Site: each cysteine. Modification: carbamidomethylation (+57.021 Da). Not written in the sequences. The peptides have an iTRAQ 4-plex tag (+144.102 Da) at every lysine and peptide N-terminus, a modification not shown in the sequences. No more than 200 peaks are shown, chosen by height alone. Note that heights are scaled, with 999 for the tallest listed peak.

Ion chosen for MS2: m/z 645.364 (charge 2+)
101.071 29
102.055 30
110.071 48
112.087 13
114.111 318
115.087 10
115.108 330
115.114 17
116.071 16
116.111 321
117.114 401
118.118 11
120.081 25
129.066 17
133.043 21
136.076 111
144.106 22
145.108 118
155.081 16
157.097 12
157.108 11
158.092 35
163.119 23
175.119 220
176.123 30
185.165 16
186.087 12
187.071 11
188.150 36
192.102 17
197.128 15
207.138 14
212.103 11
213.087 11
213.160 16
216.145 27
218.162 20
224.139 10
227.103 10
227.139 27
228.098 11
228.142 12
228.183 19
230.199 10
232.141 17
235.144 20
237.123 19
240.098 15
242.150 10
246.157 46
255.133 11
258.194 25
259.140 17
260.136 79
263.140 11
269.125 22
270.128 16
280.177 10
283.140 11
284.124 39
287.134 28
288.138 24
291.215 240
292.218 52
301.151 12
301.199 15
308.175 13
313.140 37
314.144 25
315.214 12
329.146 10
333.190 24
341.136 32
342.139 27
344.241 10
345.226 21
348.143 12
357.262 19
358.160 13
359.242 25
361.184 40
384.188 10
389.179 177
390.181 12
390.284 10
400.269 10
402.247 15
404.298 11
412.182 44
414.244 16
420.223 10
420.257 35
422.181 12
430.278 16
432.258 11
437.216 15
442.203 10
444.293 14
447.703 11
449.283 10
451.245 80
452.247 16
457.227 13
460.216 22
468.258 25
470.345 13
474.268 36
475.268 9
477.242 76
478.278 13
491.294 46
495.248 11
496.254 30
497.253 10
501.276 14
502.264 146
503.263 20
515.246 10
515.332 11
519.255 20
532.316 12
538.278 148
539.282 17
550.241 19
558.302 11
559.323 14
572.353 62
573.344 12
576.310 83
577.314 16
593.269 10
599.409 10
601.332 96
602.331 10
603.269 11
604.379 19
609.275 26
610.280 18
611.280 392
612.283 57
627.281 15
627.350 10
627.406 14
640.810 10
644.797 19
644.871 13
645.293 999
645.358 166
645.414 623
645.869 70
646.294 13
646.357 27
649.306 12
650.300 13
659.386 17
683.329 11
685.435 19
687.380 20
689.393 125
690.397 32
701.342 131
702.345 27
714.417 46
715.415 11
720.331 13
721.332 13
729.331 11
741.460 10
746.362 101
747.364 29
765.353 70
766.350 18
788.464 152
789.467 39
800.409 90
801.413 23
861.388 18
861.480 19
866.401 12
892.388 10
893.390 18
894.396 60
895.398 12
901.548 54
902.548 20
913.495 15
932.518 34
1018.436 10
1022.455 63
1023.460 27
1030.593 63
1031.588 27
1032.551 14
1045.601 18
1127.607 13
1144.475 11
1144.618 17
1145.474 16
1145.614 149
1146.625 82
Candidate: DEIVLVGGSTR (confident, 99%)
Chemical formula: C52[13C]3H96N15[15N]O19 | Calculated monoisotopic mass: 1288.7109 Da | Explained intensity: 35% | Bonds covered: 8 of 10 | Protein's organism: Mus musculus | Peptide ends: one end was not made by the enzyme | Residues whose order the peaks leave open: G8-T10
Matched peaks: 102.055 E immonium, 112.087 R-NH3 immonium, 114.111 reporter ion, 115.108 reporter ion, 115.114 reporter ion, 116.111 reporter ion, 117.114 reporter ion, 118.118 reporter ion 13C, 145.108 tag ion, 157.108 y1-H2O, 158.092 y1-NH3, 175.119 y1, 176.123 y1 13C, 232.141 a1, 259.140 y2-NH3, 260.136 b1, 301.151 internal VGGS, 361.184 a2, 389.179 b2, 390.181 b2 13C, 420.223 y4, 460.216 y5-NH3, 474.268 a3, 475.268 a3 13C, 477.242 y5, 502.264 b3, 503.263 b3 13C, 558.302 y6-H2O, 576.310 y6, 577.314 y6 13C, 601.332 b4, 602.331 b4 13C, 689.393 y7, 690.397 y7 13C, 714.417 b5, 715.415 b5 13C, 788.464 y8, 789.467 y8 13C, 901.548 y9, 902.548 y9 13C, 1030.593 y10, 1031.588 y10 13C

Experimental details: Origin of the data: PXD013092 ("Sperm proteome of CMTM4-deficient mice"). Organism(s): Mus musculus. The sample: material: sperm; itraq mix: Cmtm4 knockout and wild type. Proteins were digested with trypsin. MS/MS acquired on Q Exactive.